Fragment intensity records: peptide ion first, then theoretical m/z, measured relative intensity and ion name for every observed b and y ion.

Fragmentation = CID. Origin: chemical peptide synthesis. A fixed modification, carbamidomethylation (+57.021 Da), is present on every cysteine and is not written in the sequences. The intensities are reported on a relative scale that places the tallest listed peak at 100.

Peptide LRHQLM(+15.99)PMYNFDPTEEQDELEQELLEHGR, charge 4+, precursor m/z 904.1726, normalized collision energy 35
369.199  4% = y3+ / 398.218  4% = b6++ /
407.251  1% = b3+ / 446.745  1% = b7++ /
498.242  7% = y4+ / 512.265  7% = b8++ /
535.310  4% = b4+ / 593.797  8% = b9++ /
611.326  6% = y5+ / 612.323  4% = y10++ /
618.622  2% = y15+++ / 648.394  11% = b5+ /
650.818  16% = b10++ / 652.304  5% = y16+++ /
676.844  1% = y11++ / 684.655  17% = y17+++ /
716.328  3% = b17+++ / 722.998  3% = y18+++ /
724.410  21% = y6+ / 734.357  2% = y12++ /
754.670  1% = b18+++ / 772.021  2% = y19+++ /
781.866  49% = b12++ / 795.429  16% = b6+ /
797.684  4% = b19+++ / 798.387  6% = y13++ /
810.035  2% = y20+++ / 830.392  5% = b13++ /
835.379  1% = b20+++ / 853.453  5% = y7+ /
862.908  6% = y14++ / 864.389  5% = y21+++ /
878.393  5% = b21+++ / 880.916  2% = b14++ /
892.482  5% = b7+ / 921.079  2% = b22+++ /
927.429  4% = y15++ / 940.420  25% = y23+++ /
964.093  4% = b23+++ / 977.953  8% = y16++ /
981.511  4% = y8+ / 989.432  15% = y24+++ /
1001.788  2% = b24+++ / 1009.959  3% = b16++ /
1023.523  4% = b8+ / 1026.479  100% = y17++ /
1027.127  42% = y25+++ / 1039.483  2% = b25+++ /
1069.813  4% = y26+++ / 1073.988  2% = b17++ /
1082.497  1% = b26+++ / 1083.993  37% = y18++ /
1110.554  4% = y9+ / 1115.499  8% = y27+++ /
1128.183  3% = b27+++ / 1131.501  2% = b18++ /
1147.191  2% = b28+++ / 1157.527  30% = y19++ /
1186.586  3% = b9+ / 1196.023  2% = b19++ /
1214.549  19% = y20++ / 1223.638  1% = y10+ /
1252.565  1% = b20++ / 1296.080  21% = y21++ /
1300.629  2% = b10+ / 1352.680  2% = y11+ /
1410.127  6% = y23++ / 1445.637  2% = b23++ /
1502.179  1% = b24++ / 1562.724  2% = b12+

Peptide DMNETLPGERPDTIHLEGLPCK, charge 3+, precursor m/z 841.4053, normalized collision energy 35
361.118  2% = b3+ / 404.196  6% = y3+ /
477.247  5% = y8++ / 490.160  2% = b4+ /
572.259  1% = b10++ / 574.302  5% = y5+ /
584.313  2% = y10++ / 591.208  3% = b5+ /
641.827  2% = y11++ / 678.298  2% = b12++ /
690.353  2% = y12++ / 703.344  5% = y6+ /
704.292  6% = b6+ / 728.822  2% = b13++ /
768.404  4% = y13++ / 785.364  2% = b14++ /
801.345  2% = b7+ / 816.428  6% = y7+ /
832.925  12% = y14++ / 861.436  4% = y15++ /
910.436  100% = b16++ / 953.487  5% = y8+ /
966.504  21% = y17++ / 974.957  3% = b17++ /
987.409  2% = b9+ / 1003.468  4% = b18++ /
1017.028  31% = y18++ / 1060.010  9% = b19++ /
1066.571  1% = y9+ / 1081.549  11% = y19++ /
1138.571  13% = y20++ / 1143.510  1% = b10+ /
1167.619  2% = y10+ / 1188.552  4% = b21++ /
1355.590  3% = b12+ / 1379.699  1% = y12+

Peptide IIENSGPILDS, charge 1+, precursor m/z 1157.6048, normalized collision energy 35
544.298  26% = y5+ / 557.293  2% = b5+ /
601.319  19% = y6+ / 614.314  4% = b6+ /
688.351  14% = y7+ / 711.367  8% = b7+ /
802.394  18% = y8+ / 824.451  33% = b8+ /
931.437  21% = y9+ / 937.535  74% = b9+ /
1044.521  3% = y10+ / 1052.562  100% = b10+

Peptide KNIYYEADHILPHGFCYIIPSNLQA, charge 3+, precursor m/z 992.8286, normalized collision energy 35
624.306  6% = b10++ / 629.325  100% = y6+ /
680.848  12% = b11++ / 742.409  18% = y7+ /
899.949  12% = b15++ / 921.982  18% = y16++ /
1118.038  59% = b18++ / 1360.690  6% = b11+ /
1380.186  59% = b23++ / 1382.677  12% = y12+ /
1424.692  6% = y24++